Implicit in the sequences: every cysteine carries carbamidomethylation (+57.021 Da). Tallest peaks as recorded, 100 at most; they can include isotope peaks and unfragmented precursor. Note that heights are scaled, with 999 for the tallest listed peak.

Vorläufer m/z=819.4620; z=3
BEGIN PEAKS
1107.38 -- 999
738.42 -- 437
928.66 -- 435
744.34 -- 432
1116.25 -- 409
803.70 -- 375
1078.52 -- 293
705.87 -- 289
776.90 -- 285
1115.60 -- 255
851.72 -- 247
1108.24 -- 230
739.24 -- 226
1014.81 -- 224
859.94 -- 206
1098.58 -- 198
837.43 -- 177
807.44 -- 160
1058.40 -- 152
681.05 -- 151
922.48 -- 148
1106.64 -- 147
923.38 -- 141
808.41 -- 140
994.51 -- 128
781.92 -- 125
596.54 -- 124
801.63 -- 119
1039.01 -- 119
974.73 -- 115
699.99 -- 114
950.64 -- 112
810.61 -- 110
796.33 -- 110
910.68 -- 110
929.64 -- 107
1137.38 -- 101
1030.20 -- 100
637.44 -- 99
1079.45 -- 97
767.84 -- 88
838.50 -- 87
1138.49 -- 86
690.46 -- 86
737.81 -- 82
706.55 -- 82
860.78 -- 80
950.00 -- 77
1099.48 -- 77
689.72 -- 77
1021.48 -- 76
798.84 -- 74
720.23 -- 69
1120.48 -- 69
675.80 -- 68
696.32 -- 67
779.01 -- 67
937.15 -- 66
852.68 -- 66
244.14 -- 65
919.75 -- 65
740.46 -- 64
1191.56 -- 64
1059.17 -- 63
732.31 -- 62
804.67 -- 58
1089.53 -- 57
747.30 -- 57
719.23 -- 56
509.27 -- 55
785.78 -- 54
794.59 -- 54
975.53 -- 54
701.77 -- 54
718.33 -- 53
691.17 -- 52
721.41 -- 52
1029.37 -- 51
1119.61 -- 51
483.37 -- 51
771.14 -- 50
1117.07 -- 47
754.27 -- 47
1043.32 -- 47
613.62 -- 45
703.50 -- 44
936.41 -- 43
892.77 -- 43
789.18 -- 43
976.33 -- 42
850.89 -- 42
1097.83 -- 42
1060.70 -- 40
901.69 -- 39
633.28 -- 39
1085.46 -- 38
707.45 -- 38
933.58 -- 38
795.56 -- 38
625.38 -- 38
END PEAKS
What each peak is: {"244.14": "y2", "509.27": "y4", "637.44": "y5", "837.43": "y7", "950.64": "y8", "1021.48": "y9", "1078.52": "y10", "596.54": "y11^2", "767.84": "y14^2", "803.70": "y15^2", "928.66": "y17^2", "1014.81": "y19^2", "1058.40": "y20^2", "705.87": "y20^3", "1115.60": "y21^2", "744.34": "y21^3", "781.92": "y22^3", "922.48": "b9", "1137.38": "b11", "810.61": "b16^2", "910.68": "b18^2", "974.73": "b19^2", "1039.01": "b20^2", "1107.38": "b21^2", "933.58": "y8-NH3", "1060.70": "y10-H2O", "681.05": "b13-H2O^2", "801.63": "b16-H2O^2", "738.42": "y6 or b7", "859.94": "b17^2 or y16^2", "838.50": "y7+i", "1079.45": "y10+i", "1138.49": "b11+i"}
Peptide: LIDSGDHIASQKIGAIVTKQHPK - 0.99
Mods: none | Theoretical neutral mass: 2455.3547 Da | Intensity explained: 53% | Bonds covered: 17 of 22 | Source protein: Cystine ABC transporter, substrate binding protein (lp_3209, F9UTB5) | Residues: 212-234 | Observed mass: 2455.364 Da | Order not fixed by the main ion series: G5-D6, H7-I8, S10-Q11, V17-T18, P22-K23

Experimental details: The sample derives from Lactiplantibacillus plantarum WCFS1. Recorded for this sample: strain: WCFS1; material: culture supernatant proteins; medium: chemically defined medium; extract: TCA precipitation, SDS-PAGE gel slices; genotype: lgt deletion mutant; fraction: gel slice 5. The protease used was trypsin. Mass spectrometer LTQ Orbitrap, fragmentation CID. Fragment m/z values are accurate only to about 0.5.